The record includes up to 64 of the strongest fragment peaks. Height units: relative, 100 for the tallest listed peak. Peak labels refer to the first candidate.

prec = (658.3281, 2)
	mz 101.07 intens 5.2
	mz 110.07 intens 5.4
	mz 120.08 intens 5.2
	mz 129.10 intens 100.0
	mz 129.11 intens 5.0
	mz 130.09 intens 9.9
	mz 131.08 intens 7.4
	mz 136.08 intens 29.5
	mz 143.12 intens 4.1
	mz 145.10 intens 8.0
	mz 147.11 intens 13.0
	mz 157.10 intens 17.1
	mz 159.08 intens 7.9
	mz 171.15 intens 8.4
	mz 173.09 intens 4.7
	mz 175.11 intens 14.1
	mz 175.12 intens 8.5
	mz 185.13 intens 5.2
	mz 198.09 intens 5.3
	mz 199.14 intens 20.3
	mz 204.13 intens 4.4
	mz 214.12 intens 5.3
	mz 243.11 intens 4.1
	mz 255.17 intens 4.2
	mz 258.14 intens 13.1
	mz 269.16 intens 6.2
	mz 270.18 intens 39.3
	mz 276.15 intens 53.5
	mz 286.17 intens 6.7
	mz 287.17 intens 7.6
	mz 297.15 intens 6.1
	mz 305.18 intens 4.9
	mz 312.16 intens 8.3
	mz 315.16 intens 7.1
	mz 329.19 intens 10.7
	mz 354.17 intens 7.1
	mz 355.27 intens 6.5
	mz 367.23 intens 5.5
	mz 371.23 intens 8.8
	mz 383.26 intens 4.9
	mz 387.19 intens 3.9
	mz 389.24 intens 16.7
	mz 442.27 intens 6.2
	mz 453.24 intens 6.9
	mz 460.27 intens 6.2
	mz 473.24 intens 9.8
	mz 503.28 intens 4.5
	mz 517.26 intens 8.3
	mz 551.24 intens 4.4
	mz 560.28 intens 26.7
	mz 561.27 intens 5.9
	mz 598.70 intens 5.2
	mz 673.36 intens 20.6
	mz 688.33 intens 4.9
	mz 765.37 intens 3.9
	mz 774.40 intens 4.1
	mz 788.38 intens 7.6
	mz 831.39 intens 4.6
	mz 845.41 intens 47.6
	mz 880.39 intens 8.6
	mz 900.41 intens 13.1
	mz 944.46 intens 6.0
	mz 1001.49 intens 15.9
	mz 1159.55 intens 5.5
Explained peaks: 175.12 = y1; 329.19 = y3; 473.24 = y5; 560.28 = y6; 673.36 = y7; 788.38 = y8; 845.41 = y9; 944.46 = y10; 1001.49 = y11; 1159.55 = y13; 157.10 = b2; 214.12 = b3; 315.16 = b4; 312.16 = y3-NH3; 297.15 = b4-H2O; 354.17 = b5-H2O; 453.24 = b6-H2O; 129.10 = a2; 287.17 = a4; 131.08 = internal GT-CO; 159.08 = internal GT; 258.14 = internal VGT; 129.11 = immonium R
Candidate peptides:
1) GVGTGVGDISGSPGR (99%)
Mods: none; Formula: C53H90N18O21; Calculated mass: 1314.6528 Da; Precursor mass error: -8.5 ppm; Intensity explained: 48%; From protein: Uncharacterized protein (NITMOv2_1768, A0A0K2GB67); Measured neutral mass: 1314.642 Da; Stretches of unproven order: G1-V2, G11-S12, P13-G14

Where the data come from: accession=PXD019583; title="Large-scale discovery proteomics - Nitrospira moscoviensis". The material is from Nitrospira moscoviensis. The sample: run type: fraction series; strain: M-1; genome: NZ_CP011801.1; material: cells; medium: NOB mineral salts medium with nitrite; setting: membrane bioreactor, steady state; extract: soluble protein fraction, high pH reversed-phase fractionated; fraction: high pH fraction 3. The enzyme used for digestion was trypsin. Mass spectrometer used: Q Exactive.